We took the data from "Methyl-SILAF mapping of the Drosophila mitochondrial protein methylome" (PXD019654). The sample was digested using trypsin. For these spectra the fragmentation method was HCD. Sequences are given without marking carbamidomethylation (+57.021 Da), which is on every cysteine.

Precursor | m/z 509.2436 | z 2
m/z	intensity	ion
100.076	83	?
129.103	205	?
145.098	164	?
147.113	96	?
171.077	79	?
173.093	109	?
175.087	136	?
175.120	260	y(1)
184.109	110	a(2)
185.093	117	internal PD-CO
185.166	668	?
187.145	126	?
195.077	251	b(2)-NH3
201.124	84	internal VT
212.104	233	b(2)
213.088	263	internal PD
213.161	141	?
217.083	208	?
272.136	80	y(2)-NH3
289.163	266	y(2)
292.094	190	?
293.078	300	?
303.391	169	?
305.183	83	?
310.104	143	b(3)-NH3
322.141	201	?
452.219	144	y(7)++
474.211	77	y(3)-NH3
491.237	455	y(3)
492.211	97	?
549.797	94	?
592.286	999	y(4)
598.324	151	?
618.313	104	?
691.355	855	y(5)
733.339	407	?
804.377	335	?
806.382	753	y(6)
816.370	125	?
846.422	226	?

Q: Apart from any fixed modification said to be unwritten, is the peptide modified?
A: Yes, list oxidation on W6.

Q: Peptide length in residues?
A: Peptide length = 8 residues.

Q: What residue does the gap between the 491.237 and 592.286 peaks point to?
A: Difference 101.049, in line with threonine (T) (residue mass 101.048).

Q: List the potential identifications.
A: NPDVTW[+15.9949]NR - good

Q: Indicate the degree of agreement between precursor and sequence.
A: +5.0 ppm, based on a calculated m/z of 509.2411.

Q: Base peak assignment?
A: The ion observed at m/z 592.286 is y(4). It represents the last 4 residues (TWNR), charge 1+.

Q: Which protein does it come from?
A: GEO09626p1 (ND-MLRQ, Q8SYJ2), residues 40 to 47.